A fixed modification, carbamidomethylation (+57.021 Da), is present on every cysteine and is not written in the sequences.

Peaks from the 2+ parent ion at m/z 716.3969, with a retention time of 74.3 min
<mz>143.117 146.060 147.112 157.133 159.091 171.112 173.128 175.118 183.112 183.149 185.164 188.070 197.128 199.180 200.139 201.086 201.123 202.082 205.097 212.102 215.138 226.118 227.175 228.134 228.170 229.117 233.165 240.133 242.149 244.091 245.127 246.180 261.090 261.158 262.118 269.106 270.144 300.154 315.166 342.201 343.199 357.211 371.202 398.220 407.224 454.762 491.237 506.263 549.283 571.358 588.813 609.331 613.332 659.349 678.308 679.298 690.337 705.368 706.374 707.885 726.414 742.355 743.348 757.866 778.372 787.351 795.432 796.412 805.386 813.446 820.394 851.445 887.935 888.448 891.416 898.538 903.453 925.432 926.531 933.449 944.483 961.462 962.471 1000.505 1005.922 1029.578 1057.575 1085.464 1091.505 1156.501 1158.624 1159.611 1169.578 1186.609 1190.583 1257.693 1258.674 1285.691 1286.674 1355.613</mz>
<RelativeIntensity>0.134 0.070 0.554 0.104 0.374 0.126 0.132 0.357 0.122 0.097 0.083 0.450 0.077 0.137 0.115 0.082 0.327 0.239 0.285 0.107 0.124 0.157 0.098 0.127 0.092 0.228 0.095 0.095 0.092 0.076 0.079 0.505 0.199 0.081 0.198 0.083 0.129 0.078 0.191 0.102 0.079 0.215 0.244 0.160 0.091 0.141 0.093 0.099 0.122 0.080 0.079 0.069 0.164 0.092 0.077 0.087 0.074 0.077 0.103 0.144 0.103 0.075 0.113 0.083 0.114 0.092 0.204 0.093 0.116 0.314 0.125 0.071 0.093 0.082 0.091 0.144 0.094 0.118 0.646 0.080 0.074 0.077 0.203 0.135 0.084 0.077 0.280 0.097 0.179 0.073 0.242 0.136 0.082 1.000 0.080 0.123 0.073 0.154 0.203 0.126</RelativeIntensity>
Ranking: {"RVDLELSIMEVK": 0.99}
Modified residues: none; Formula: C62H110N16O20S; Theoretical neutral mass: 1430.7803 Da; Precursor error: -0.7 ppm; Bonds covered: 9 of 11; Protein: Actin filament-associated protein 1-like 2 (AFAP1L2, Q8N4X5); Observed mass: 1430.779 Da; Residues whose order the peaks leave open: R1-V2, L4-E5
Peak assignments: 147.11 [y1], 246.18 [y2], 506.26 [y4], 706.37 [y6], 588.81 [y10++], 371.20 [b3], 613.33 [b5], 726.41 [b6], 813.45 [b7], 407.22 [b7++], 926.53 [b8], 1057.58 [b9], 1186.61 [b10], 1285.69 [b11], 228.17 [y2-H2O], 357.21 [y3-H2O], 1258.67 [y11-NH3], 795.43 [b7-H2O], 796.41 [b7-NH3], 398.22 [b7-H2O++], 454.76 [b8-H2O++], 1169.58 [b10-NH3], 898.54 [a8], 1029.58 [a9], 1158.62 [a10], 1257.69 [a11], 707.89 [precursor-NH3++]

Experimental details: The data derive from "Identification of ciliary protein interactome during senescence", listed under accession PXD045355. Sampled organism(s): Homo sapiens. Conditions of this sample: strain: RPTEC/TERT1; material: renal proximal tubular epithelial cells; genotype: APEX2 only; extract: streptavidin enrichment of biotinylated proteins. Digested with trypsin. For these measurements the instrument was Q Exactive.